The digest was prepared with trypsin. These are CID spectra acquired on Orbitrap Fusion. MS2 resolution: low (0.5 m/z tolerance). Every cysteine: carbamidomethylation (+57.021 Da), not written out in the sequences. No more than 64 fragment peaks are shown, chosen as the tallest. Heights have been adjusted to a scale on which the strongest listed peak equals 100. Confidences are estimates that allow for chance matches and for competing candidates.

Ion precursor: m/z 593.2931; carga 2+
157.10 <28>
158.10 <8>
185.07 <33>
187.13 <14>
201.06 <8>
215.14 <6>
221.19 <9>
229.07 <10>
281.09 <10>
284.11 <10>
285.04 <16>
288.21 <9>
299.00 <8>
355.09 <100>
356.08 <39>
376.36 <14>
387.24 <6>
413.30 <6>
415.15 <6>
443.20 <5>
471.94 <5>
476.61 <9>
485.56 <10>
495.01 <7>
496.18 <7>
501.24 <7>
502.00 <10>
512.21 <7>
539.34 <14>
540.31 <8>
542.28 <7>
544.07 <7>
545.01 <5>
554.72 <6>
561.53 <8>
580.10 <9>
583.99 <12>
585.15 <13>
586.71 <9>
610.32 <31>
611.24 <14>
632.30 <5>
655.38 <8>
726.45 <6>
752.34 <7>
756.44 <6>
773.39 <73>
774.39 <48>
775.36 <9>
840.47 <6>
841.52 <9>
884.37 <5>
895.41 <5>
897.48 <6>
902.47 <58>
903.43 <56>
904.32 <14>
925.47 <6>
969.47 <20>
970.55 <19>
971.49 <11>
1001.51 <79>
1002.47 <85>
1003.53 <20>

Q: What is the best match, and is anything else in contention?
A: AIVEYAYNDK
Estimated confidence: 99%

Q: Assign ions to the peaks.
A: 157.10 = a_2 | 185.07 = b_2 | 284.11 = b_3 | 376.36 = y_3 | 387.24 = y_6²⁺ | 413.30 = b_4 | 501.24 = y_8²⁺ | 539.34 = y_4 | 610.32 = y_5 | 611.24 = y_5 iso1 | 756.44 = y_6-NH3 | 773.39 = y_6 | 774.39 = y_6 iso1 | 884.37 = y_7-H2O | 902.47 = y_7 | 1001.51 = y_8